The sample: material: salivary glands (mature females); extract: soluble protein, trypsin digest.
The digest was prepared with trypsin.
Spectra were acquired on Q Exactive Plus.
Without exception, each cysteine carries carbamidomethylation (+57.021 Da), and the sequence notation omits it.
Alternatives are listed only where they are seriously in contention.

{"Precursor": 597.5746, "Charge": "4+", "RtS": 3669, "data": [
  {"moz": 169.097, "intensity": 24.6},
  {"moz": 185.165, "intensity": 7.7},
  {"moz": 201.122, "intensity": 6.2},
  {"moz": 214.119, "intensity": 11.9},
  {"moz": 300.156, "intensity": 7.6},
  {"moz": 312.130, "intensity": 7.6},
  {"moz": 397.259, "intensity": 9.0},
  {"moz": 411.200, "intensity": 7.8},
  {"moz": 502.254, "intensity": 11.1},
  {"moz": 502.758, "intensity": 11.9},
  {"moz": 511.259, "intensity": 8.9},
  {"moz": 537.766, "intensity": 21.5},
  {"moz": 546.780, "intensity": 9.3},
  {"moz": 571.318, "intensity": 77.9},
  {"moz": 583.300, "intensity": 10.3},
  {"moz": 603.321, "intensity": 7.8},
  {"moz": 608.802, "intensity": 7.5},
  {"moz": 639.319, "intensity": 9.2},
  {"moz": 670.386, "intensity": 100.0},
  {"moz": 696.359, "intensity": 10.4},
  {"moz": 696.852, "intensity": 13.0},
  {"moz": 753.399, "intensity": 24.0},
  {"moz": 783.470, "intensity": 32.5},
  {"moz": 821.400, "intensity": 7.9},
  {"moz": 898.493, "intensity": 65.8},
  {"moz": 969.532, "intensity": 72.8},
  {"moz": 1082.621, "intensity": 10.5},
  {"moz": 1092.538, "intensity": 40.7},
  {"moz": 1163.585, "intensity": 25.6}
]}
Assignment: AAAPNDHPLFISALADIVSSHLK (confidence 90%)
Modified residues: none; Chemical formula: C108H171N29O32; Precursor error: +2.0 ppm; Explained intensity: 67%
Peak assignments: 169.097 int AP, 201.122 int IS, 214.119 b3, 300.156 int LAD, 312.130 int SSH, 397.259 y3, 411.200 int VSSH, 571.318 y5, 608.802 b12-H2O²⁺, 670.386 y6, 783.470 y7, 898.493 y8, 969.532 y9, 1082.621 y10